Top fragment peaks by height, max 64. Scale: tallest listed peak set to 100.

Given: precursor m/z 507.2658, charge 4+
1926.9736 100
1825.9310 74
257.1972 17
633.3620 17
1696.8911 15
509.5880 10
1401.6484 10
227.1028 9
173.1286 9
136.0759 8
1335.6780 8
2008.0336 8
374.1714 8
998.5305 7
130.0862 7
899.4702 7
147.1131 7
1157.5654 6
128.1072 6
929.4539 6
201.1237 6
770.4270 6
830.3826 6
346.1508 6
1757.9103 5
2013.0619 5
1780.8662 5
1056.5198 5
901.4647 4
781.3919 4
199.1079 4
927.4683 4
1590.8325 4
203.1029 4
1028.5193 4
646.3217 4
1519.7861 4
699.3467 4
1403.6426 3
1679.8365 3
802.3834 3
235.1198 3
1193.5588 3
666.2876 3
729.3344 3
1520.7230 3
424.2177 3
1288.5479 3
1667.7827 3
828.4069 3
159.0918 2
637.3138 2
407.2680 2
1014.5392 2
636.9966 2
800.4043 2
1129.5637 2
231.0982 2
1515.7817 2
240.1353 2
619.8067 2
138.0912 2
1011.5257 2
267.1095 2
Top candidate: VTEARPGSMVVEHPEFLK (99%)
Chemical formula: C90H144N24O27S; Theoretical neutral mass: 2025.0353 Da; Mass error: -0.6 ppm; Intensity explained: 63%; Backbone bonds with an ion: 10 of 17; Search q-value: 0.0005; Residues whose order the peaks leave open: A4-M9, P14-E15, F16-L17
What each peak is:
1926.9736 100 <y17>
1825.9310 74 <y16>
257.1972 17 <?>
633.3620 17 <y5>
1696.8911 15 <y15>
509.5880 10 <?>
1401.6484 10 <?>
227.1028 9 <internal PE>
173.1286 9 <a2>
136.0759 8 <?>
1335.6780 8 <?>
2008.0336 8 <?>
374.1714 8 <internal PEF>
998.5305 7 <y8>
130.0862 7 <y1-NH3>
899.4702 7 <y7>
147.1131 7 <y1>
1157.5654 6 <?>
128.1072 6 <?>
929.4539 6 <b9>
201.1237 6 <b2>
770.4270 6 <y6>
830.3826 6 <?>
346.1508 6 <?>
1757.9103 5 <?>
2013.0619 5 <?>
1780.8662 5 <?>
1056.5198 5 <?>
901.4647 4 <?>
781.3919 4 <b8-NH3>
199.1079 4 <internal PE-CO>
927.4683 4 <?>
1590.8325 4 <?>
203.1029 4 <internal TE-CO>
1028.5193 4 <b10>
646.3217 4 <?>
1519.7861 4 <?>
699.3467 4 <?>
1403.6426 3 <?>
1679.8365 3 <?>
802.3834 3 <?>
235.1198 3 <internal HP>
1193.5588 3 <?>
666.2876 3 <?>
729.3344 3 <?>
1520.7230 3 <?>
424.2177 3 <?>
1288.5479 3 <?>
1667.7827 3 <?>
828.4069 3 <?>
159.0918 2 <?>
637.3138 2 <?>
407.2680 2 <y3>
1014.5392 2 <?>
636.9966 2 <?>
800.4043 2 <?>
1129.5637 2 <?>
231.0982 2 <internal TE>
1515.7817 2 <?>
240.1353 2 <?>
619.8067 2 <b12-H2O 2+>
138.0912 2 <?>
1011.5257 2 <?>
267.1095 2 <internal EH>

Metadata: The peptides result from digestion with trypsin. Mass spectrometer used: Q Exactive.